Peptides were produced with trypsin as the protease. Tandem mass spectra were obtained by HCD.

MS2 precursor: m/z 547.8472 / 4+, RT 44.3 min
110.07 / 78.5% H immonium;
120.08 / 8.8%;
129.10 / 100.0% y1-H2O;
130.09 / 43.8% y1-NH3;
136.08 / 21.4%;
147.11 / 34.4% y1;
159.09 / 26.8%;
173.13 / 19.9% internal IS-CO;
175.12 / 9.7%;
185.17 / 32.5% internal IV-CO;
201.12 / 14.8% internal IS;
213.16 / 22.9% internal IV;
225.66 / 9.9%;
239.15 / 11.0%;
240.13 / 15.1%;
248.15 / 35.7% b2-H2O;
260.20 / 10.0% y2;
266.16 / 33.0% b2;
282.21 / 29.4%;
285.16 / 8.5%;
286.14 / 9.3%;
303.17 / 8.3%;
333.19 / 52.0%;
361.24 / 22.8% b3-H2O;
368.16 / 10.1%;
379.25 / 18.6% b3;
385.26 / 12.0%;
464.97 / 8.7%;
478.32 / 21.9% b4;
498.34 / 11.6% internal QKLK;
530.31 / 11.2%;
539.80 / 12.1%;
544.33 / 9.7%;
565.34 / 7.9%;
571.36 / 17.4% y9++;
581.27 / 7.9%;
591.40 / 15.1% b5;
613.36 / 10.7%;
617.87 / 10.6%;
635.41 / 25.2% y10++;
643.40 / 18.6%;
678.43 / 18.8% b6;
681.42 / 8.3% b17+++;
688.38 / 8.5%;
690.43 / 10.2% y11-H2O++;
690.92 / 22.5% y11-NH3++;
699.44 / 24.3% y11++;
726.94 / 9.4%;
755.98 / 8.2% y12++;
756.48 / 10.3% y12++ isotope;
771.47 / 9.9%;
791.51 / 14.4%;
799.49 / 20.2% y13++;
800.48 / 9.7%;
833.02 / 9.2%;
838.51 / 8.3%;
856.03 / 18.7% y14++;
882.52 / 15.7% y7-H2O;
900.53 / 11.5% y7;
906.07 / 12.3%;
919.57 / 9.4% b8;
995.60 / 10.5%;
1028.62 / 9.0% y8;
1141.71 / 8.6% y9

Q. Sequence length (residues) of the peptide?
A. 18 residues in total.

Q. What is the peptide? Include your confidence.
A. HKIVISIQKLKERQNLLK
Assignment confidence: 0.99

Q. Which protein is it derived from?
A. Protein Smaug homolog 1 (SAMD4A, Q9UPU9), residues 371 to 388.

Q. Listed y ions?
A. y1, y2, y7, y8, y9, y10, y11, y12, y13 and y14.